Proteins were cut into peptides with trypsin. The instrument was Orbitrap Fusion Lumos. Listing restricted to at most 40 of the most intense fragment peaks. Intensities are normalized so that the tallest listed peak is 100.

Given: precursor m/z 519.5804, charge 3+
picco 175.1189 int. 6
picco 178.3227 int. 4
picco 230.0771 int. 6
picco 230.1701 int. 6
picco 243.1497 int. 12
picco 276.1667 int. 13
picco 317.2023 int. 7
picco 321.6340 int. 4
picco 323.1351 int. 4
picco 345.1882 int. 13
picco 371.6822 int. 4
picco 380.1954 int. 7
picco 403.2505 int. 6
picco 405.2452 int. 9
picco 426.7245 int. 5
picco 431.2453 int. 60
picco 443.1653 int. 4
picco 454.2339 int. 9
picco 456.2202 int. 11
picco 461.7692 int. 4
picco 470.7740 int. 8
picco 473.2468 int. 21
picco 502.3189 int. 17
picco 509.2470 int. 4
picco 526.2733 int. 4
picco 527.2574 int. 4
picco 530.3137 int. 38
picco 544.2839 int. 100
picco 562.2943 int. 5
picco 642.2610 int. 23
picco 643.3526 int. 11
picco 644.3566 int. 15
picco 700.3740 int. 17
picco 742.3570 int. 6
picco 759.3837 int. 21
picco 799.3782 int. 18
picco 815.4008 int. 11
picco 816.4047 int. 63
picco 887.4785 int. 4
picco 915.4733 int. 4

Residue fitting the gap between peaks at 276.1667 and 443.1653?
That is a gap of 166.9986, so it matches serine (S) with phosphorylation (residue mass 166.9984).

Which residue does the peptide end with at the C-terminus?
R (arginine).

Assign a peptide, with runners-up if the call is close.
1) [+229.1629]-SNVNDGVAQS[+79.9663]TR (confidence 0.95)

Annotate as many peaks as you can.
175.1189 y1 | 276.1667 y2 | 443.1653 y3 | 642.2610 y5 | 321.6340 y5(2+) | 317.2023 b1 | 431.2453 b2 | 530.3137 b3 | 644.3566 b4 | 759.3837 b5 | 816.4047 b6 | 915.4733 b7 | 345.1882 y3-H3PO4 | 473.2468 y4-H3PO4 | 544.2839 y5-H3PO4 | 643.3526 y6-H3PO4 | 700.3740 y7-H3PO4 | 815.4008 y8-H3PO4 | 742.3570 b5-NH3 | 799.3782 b6-NH3 | 403.2505 a2 | 502.3189 a3 | 887.4785 a7 | 230.0771 internal-ND | 230.1701 intact tag